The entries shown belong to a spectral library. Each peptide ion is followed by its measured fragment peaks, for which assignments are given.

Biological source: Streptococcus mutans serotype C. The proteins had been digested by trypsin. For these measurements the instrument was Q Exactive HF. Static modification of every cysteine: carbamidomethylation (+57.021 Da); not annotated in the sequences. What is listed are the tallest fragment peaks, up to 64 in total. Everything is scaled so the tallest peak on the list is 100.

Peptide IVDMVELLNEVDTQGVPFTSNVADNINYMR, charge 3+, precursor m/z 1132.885
245.129 13 int(PF)
306.159 3 y2
328.186 19 b3
342.201 4 int(VEL)
346.178 4 int(PFT)
431.230 4 a4
459.226 14 b4
501.227 4
512.213 4
558.295 5 b5
574.253 5
583.266 6 y4
588.270 7
646.316 16 int(PFTSNV)
687.334 17 b6
701.352 7
717.266 5
800.413 16 b7
810.393 31 y6
821.385 6 y14++
821.891 7 y14++ 13C
828.388 5
857.402 4
913.492 5 b8
925.419 13 y7
927.448 5
996.456 48 y8
1049.508 6
1095.510 14 y9
1106.526 15
1156.584 11 b10
1209.558 7 y10
1237.567 5
1238.571 5
1296.589 15 y11
1297.575 12
1397.623 14 y12
1399.639 6
1544.706 6 y13
1624.735 7 y14-NH3
1641.766 100 y14
1644.732 7
Probability: 0.99

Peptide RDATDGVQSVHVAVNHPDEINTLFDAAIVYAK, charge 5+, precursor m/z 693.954
244.166 16
258.108 19 int(DAA)
263.103 27 int(FD)
274.187 11
303.673 25
334.138 14 int(FDA)
371.192 15 int(DAAI)
381.214 51 y3
426.199 12
466.252 88
480.282 47 y4
559.249 16 b5
572.296 18
581.279 54
583.783 33 b11++
593.367 42 y5
600.334 12
602.361 31
618.321 26
633.318 33 b12++
633.639 11 b18+++
664.405 43 y6
667.656 15
668.834 18 b13++
676.655 66 b19+++
698.324 11
703.412 37
705.016 11
705.391 12
713.416 12
714.346 48 b20+++
717.388 19
724.380 12
735.443 51 y7
743.366 15
752.367 73 b21+++
771.045 11
775.386 21 b15++
780.046 65
786.047 47 b22+++
793.433 27
798.397 14
806.058 19
811.729 16
829.921 13
843.921 22 b16++
844.424 30 b16++ 13C
849.076 15
850.466 74 y8
866.466 15
867.473 16
898.435 11
916.479 13
953.508 36
994.440 11
997.536 100 y9
999.525 17
1029.499 28 b10
1071.522 15
1086.546 12
1142.568 18
1143.583 29
1208.572 12
1272.599 14
Probability: 0.99

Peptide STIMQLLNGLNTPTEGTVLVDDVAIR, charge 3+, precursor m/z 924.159
191.085 18
203.120 6
213.160 5 int(VL)
216.979 20
217.004 8
219.080 29
219.113 7
244.342 5
260.107 6 int(MQ)
280.388 6
284.160 19 b3-H2O
302.170 20 b3
332.196 7
350.122 11
359.138 6
454.301 23
458.307 24 y4
561.275 6 b5
573.333 23 y5
674.353 18 b6
688.362 43 y6
787.427 54 b7
900.516 100 y8
985.544 8
999.577 26 y9
1000.567 8
1046.523 19
1076.622 20
1100.619 7 y10
1148.623 10
1157.658 38 y11
1158.632 9
1206.567 7
1286.680 8 b12
1387.718 6 y13
1466.764 7 b14-H2O
1467.788 7 y14-NH3
1484.789 32 b14
1794.859 7
Probability: 0.99